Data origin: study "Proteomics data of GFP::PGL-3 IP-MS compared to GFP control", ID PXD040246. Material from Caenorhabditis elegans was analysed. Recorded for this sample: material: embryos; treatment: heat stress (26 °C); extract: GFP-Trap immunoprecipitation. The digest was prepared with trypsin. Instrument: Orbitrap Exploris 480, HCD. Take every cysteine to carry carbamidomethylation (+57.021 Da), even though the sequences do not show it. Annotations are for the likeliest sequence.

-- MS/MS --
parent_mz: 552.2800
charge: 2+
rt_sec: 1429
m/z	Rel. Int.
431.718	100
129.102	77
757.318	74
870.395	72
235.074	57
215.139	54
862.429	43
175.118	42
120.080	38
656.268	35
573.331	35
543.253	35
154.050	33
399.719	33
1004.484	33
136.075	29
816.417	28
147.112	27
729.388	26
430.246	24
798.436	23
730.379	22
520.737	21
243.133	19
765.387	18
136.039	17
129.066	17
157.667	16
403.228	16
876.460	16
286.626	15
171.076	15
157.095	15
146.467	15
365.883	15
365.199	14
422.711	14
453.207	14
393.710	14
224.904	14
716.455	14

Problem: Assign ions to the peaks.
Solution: 175.118 (y1+), 403.228 (y3+), 573.331 (y5+), 816.417 (y7+), 1004.484 (y9+), 157.095 (b2+), 129.102 (a2+)

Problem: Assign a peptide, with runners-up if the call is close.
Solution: VGMDQAVVER, near certain